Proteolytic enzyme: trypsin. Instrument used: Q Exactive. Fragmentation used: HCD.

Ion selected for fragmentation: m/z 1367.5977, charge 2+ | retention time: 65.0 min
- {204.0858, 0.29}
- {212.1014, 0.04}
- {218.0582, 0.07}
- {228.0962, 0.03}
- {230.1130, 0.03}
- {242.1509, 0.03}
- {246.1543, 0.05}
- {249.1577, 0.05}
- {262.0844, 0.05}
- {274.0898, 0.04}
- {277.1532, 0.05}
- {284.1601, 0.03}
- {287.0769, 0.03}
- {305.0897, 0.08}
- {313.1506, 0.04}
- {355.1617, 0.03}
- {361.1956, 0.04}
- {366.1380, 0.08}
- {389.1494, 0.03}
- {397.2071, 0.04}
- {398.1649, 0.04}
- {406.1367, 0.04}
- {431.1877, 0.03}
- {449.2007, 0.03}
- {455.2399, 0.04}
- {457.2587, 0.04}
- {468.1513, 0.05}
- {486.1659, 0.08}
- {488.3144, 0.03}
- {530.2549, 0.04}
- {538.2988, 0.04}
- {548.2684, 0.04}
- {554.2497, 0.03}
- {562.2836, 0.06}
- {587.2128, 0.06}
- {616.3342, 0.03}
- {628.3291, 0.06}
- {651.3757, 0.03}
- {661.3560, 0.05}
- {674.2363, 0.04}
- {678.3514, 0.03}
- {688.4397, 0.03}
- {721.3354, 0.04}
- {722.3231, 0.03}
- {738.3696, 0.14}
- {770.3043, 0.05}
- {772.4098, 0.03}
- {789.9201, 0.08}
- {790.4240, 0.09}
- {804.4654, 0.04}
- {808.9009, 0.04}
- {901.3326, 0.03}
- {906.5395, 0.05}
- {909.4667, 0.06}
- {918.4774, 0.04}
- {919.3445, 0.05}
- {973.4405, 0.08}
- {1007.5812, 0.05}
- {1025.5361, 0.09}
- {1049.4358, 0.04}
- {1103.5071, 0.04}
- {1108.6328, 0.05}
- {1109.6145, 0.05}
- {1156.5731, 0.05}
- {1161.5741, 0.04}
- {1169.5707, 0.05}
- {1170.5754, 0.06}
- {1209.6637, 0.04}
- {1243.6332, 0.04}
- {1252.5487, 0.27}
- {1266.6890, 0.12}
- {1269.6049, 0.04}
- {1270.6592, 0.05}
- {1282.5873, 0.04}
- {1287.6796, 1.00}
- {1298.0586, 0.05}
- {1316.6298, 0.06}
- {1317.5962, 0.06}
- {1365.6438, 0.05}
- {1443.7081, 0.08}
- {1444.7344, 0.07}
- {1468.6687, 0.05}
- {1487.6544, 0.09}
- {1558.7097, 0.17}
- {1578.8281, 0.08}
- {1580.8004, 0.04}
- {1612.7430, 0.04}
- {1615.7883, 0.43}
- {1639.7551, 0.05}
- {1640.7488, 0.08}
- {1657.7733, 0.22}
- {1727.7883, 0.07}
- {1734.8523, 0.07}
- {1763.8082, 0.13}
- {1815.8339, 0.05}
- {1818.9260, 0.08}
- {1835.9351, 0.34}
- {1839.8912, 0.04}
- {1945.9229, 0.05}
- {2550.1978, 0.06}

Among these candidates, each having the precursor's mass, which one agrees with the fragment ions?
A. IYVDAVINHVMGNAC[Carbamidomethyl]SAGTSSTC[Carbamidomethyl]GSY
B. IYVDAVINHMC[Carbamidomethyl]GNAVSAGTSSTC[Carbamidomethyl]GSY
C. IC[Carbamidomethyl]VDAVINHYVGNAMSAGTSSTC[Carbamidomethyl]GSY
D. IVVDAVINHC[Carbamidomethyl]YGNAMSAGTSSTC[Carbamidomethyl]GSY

The peptide is IYVDAVINHMC[Carbamidomethyl]GNAVSAGTSSTC[Carbamidomethyl]GSY (B). How many b and y ions does each candidate match? 10 for A, 14 for B, 6 for C and 6 for D.

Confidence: almost certain, 99%
Peak identities: a2 = 249.16, b2 = 277.15, y4-18 = 468.15, y4 = 486.17, b5 = 562.28, y5 = 587.21, b6 = 661.36, y6 = 674.24, y9-18 = 901.33, y9 = 919.34, b9 = 1025.54, b10 = 1156.57, b11 = 1316.63, b13 = 1487.65, b14 = 1558.71, b15-18 = 1639.76, b15-17 = 1640.75, b15 = 1657.77, b16-17 = 1727.79, b17 = 1815.83